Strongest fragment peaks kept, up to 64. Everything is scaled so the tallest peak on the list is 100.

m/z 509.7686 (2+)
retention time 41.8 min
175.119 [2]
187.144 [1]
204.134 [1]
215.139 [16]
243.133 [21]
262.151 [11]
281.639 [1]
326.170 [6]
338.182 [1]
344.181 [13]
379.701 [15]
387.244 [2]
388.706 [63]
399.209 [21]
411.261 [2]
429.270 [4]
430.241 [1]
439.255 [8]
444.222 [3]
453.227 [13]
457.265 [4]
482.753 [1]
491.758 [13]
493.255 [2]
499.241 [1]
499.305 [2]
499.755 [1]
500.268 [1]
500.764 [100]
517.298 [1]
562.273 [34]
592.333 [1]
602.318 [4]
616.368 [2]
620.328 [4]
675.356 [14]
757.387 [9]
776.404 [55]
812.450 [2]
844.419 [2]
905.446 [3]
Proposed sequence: IETLYHSR (weak); alternatively LETLYHSR (weak)
What each peak is (top candidate):
175.119 [2] "y1"
187.144 [1] "unassigned"
204.134 [1] "unassigned"
215.139 [16] "a2"
243.133 [21] "b2"
262.151 [11] "y2"
281.639 [1] "y4^2"
326.170 [6] "b3-H2O"
338.182 [1] "y5^2"
344.181 [13] "b3"
379.701 [15] "y6-H2O^2"
387.244 [2] "unassigned"
388.706 [63] "y6^2"
399.209 [21] "y3"
411.261 [2] "unassigned"
429.270 [4] "a4"
430.241 [1] "unassigned"
439.255 [8] "b4-H2O"
444.222 [3] "y7-H2O^2"
453.227 [13] "y7^2"
457.265 [4] "b4"
482.753 [1] "unassigned"
491.758 [13] "unassigned"
493.255 [2] "unassigned"
499.241 [1] "unassigned"
499.305 [2] "unassigned"
499.755 [1] "unassigned"
500.268 [1] "unassigned"
500.764 [100] "p-H2O^2"
517.298 [1] "unassigned"
562.273 [34] "y4"
592.333 [1] "a5"
602.318 [4] "b5-H2O"
616.368 [2] "unassigned"
620.328 [4] "b5"
675.356 [14] "y5"
757.387 [9] "b6"
776.404 [55] "y6"
812.450 [2] "unassigned"
844.419 [2] "b7"
905.446 [3] "y7"

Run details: Digestion enzyme: trypsin. Mass spectrometer: LTQ Orbitrap Velos. Fragmentation method: CID.